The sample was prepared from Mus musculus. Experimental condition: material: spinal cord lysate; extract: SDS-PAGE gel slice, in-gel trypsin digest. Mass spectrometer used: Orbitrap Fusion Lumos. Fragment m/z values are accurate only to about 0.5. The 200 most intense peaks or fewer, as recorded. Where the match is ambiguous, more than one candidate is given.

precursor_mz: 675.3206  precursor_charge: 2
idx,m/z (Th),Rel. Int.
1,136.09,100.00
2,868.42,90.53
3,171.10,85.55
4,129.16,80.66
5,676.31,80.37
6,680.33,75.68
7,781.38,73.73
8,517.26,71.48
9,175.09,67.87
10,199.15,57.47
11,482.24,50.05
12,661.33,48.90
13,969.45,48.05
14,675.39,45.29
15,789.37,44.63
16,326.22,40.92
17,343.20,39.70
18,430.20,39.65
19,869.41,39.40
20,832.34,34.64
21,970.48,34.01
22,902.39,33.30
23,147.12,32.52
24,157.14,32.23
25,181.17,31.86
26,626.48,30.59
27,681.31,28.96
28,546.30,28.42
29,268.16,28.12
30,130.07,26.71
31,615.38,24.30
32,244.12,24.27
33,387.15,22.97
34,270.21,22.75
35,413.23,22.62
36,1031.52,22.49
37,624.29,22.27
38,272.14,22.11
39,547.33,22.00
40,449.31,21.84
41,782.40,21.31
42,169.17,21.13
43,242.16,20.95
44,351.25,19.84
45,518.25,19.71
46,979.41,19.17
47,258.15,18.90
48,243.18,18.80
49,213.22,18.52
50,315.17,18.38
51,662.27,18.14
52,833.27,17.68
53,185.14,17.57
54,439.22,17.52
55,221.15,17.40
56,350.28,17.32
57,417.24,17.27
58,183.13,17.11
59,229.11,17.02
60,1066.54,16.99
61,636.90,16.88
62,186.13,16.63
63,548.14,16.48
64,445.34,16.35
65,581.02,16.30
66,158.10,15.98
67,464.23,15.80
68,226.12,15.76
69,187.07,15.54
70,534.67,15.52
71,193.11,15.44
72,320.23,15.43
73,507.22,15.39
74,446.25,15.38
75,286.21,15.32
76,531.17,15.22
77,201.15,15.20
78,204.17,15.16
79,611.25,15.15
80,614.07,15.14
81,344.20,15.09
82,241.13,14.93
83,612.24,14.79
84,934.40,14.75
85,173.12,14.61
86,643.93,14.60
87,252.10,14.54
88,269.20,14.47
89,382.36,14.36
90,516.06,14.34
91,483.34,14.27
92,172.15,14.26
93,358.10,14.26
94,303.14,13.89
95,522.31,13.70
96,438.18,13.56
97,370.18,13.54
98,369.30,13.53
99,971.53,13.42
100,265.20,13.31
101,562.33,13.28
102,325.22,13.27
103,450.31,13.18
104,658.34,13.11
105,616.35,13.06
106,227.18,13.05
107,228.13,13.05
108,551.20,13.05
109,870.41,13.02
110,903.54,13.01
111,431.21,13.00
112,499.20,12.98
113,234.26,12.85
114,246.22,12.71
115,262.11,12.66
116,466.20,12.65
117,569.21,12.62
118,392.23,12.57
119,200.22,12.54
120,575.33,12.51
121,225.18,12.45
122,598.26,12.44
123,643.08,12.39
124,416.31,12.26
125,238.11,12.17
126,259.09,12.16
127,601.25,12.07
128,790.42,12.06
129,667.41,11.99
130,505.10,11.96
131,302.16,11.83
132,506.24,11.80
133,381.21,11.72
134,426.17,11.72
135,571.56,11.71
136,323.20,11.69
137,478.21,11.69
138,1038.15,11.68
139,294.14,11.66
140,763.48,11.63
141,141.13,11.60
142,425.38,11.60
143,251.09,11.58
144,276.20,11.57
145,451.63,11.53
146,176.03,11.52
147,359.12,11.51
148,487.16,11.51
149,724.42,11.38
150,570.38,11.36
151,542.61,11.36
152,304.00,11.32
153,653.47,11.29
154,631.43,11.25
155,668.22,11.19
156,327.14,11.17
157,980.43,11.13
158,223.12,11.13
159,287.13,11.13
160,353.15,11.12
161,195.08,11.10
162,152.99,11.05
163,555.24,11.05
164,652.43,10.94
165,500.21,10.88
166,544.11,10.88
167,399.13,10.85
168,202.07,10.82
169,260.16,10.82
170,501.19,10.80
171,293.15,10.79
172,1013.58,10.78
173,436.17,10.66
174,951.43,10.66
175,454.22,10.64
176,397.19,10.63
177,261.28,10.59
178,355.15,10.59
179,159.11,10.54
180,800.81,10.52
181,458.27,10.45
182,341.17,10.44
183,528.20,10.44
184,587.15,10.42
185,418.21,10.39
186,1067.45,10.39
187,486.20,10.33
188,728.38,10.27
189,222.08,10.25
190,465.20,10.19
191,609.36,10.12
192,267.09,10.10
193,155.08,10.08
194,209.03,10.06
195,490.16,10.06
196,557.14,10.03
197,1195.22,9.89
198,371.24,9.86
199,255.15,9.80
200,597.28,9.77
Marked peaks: 175.09 [y1 +R] | 246.22 [y2 +A] | 343.20 [y3 +P] | 430.20 [y4 +S] | 517.26 [y5 +S] | 680.33 [y6 +Y] | 781.38 [y7 +T] | 868.42 [y8 +S] | 969.45 [y9 +T] | 1066.54 [y10 +P] | 381.21 [b4] | 482.24 [b5 +T] | 569.21 [b6 +S] | 157.14 [y1-H2O] | 228.13 [y2-H2O] | 325.22 [y3-H2O] | 195.08 [b2-H2O] | 464.23 [b5-H2O] | 551.20 [b6-H2O] | 902.39 [b9-H2O] | 185.14 [a2] | 353.15 [a4] | 454.22 [a5] | 136.09 [Imm-Y] | 431.21 [y4 iso1] | 483.34 [b5 iso1] | 518.25 [y5 iso1] | 681.31 [y6 iso1] | 782.40 [y7 iso1] | 869.41 [y8 iso1] | 903.54 [b9-H2O iso1] | 970.48 [y9 iso1] | 1067.45 [y10 iso1]
Sequences that fit:
1. [Dehydrated]-ETAPTSTYSSPAR, probability 0.99
Mods: dehydration on the N-terminus
Formula: C57H88N16O22
Backbone bonds with an ion: 10 of 12
Protein: Heat shock 70 kDa protein 12A (Hspa12a, Q8K0U4)
Protein positions: 15-27
Residues whose order the peaks leave open: E1-A3